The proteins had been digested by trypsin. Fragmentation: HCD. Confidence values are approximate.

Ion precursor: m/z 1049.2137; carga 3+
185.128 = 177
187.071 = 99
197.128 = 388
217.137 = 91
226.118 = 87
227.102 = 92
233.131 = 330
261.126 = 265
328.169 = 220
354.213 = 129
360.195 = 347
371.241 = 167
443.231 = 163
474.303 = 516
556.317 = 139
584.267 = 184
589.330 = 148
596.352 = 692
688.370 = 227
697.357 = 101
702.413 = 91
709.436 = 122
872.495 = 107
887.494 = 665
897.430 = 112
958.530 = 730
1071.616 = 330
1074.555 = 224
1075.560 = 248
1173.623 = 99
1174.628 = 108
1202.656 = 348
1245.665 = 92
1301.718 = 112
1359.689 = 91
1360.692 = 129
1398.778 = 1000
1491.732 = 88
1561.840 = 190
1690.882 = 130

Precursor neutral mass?
In daltons, 3144.619, from (m/z − 1.00728) × 3.

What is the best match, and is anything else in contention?
M(+15.99)IVTINPATGEQLAEYPVMIAGQIDSVLR [99%]

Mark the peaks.
187.071 int(GE); 197.128 b2-64; 233.131 a2; 261.126 b2; 328.169 int(PVM); 360.195 b3; 443.231 b4-18; 474.303 y4; 556.317 b5-18; 584.267 int(PATGEQ); 589.330 y5; 688.370 b6; 702.413 y6; 887.494 y8; 958.530 y9; 1071.616 y10; 1202.656 y11; 1301.718 y12; 1398.778 y13; 1561.840 y14; 1690.882 y15
Probably mixed in: ALEGDPEAEKQIMELMDAVDSYIPQPVR, charge 3, m/z 1048.85; its peaks: 185.128 b2; 371.241 y3; 596.352 y5; 709.436 y6; 872.495 y7; 1074.555 y9; 1173.623 y10; 1359.689 y12